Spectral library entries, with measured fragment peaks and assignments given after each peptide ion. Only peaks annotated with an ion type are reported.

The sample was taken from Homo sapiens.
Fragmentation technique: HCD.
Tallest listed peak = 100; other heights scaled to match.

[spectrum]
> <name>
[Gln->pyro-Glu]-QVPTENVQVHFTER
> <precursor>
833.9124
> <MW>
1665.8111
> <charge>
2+
110.071/19.6 imm. H
120.081/9.7 imm. F
175.119/51.7 y1+
310.138/35.8 int. PTE-H2O
328.149/25.8 int. PTE
391.193/10.2 b4-H2O+
405.208/27.4 y3+
442.193/66.6 int. PTEN
541.260/8.3 int. PTENV
552.276/43.3 y4+
652.288/8.4 b6+
689.335/100.0 y5+
728.858/32.1 y12++
729.360/42.0 y12++ iso1
751.360/30.1 b7+
788.403/56.2 y6+
899.442/9.3 y7-NH3+
916.458/71.2 y7+
1129.569/40.9 y9+
Reliability: 0.99

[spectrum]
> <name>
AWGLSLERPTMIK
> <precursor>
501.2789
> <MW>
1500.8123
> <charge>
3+
104.053/7.1 imm. M
129.102/28.3 y1-H2O+
130.086/31.6 y1-NH3+
143.118/42.2 int. GL-CO
147.113/53.4 y1+
159.092/28.6 imm. W
171.113/13.8 int. GL
173.129/4.7 int. LS-CO
201.124/5.4 int. LS
230.129/100.0 a2+
240.135/4.5 int. GLS-H2O
242.186/3.0 y2-H2O+
244.108/6.9 int. WG
258.124/54.5 b2+
258.145/12.1 int. GLS
260.197/22.2 y2+
315.145/10.1 b3+
391.238/4.1 y3+
494.287/3.7 y8++
537.803/20.2 y9++
589.338/7.8 y5+
594.345/8.7 y10++
613.851/3.1 y11-H2O++
622.856/88.6 y11++
715.897/7.5 y12++
745.440/8.1 y6+
857.457/2.9 y7-NH3+
874.484/14.5 y7+
1056.589/2.7 y9-H2O+
1057.579/3.5 y9-NH3+
1074.599/31.5 y9+
Reliability: 0.99